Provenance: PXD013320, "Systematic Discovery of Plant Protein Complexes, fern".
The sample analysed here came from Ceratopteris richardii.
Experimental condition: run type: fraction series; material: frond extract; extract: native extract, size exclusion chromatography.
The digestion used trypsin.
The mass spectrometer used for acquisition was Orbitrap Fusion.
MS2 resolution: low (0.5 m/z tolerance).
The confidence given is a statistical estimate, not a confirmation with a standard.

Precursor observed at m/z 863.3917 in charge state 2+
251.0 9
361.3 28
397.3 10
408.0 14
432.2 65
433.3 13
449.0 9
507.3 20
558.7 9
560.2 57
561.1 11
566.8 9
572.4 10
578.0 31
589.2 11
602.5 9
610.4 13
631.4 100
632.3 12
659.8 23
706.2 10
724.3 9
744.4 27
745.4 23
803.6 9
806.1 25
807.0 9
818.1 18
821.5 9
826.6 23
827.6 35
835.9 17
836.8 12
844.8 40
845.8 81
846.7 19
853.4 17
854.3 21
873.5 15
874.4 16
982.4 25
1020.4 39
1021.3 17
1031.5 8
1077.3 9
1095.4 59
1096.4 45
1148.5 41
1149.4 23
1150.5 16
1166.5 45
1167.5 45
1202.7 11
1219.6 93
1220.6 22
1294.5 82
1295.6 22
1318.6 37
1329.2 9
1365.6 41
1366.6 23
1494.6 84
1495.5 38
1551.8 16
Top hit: DYEVAQM[Oxidation]ELAQAEGR - secure, 99%
Elemental formula: C71H112N20O28S
Explained intensity: 69%
Observed mass: 1724.769 Da
Peak annotations:
  631.4 y6
  1219.6 y11
  1494.6 b13
  1294.5 b11
  432.2 y4
  1095.4 b9
  560.2 y5 or b5-H2O
  1096.4 b9 13C
  1166.5 b10
  1365.6 b12
  1148.5 y10
  1020.4 y9
  1495.5 b13 13C
  1318.6 y12
  361.3 y3
  744.4 y7
  806.1 y14++
  982.4 b8
  1366.6 b12 13C
  659.8 y12++
  1295.6 b11 13C
  1220.6 y11 13C
  854.3 precursor-H2O++
  507.3 b4
  853.4 b7
  1021.3 y9 13C
  1551.8 b14
  873.5 y8
  408.0 b3
  610.4 y11++
  433.3 y4 13C
  632.3 y6 13C
  706.2 b6
  724.3 y13++
  251.0 a2